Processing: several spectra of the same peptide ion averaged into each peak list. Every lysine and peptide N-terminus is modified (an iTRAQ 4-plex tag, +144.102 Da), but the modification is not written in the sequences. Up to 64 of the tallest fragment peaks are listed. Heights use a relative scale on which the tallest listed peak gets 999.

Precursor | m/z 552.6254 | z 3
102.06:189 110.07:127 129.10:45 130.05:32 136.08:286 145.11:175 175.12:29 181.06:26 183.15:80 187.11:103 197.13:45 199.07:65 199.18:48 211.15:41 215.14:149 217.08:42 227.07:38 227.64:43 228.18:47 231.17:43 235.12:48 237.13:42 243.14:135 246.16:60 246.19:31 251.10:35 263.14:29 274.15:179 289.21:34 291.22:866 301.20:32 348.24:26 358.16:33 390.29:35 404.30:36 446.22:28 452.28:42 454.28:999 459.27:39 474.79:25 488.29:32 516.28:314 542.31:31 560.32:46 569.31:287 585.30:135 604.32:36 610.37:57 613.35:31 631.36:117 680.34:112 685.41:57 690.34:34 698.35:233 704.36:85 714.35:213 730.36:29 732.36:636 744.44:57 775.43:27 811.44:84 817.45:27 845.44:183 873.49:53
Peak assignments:
291.22  y1
454.28  y2
227.64  y2²⁺
569.31  y3
698.35  y4
811.44  y5
274.15  b1
516.28  b3
732.36  b5
845.44  b6
680.34  y4-H2O
585.30  b4-H2O
714.35  b5-H2O
246.16  a1
488.29  a3
704.36  a5
817.45  a6
199.07  internal ES-H2O
215.14  internal LE-CO
217.08  internal ES
243.14  internal LE
358.16  internal LED
102.06  immonium E
136.08  immonium Y
145.11  cleaved tag
Proposed peptide: ELESEILEDYK, probability 99%
Mods: only the fixed ones; Elemental formula: C68[13C]6H118N14[15N]2O26; Calculated mass: 1654.8545 Da; Bond coverage: 8 of 10; Stretches of unproven order: L2-E3, S4-E5

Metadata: Taxon: Plasmodium falciparum. Acquired with HCD fragmentation.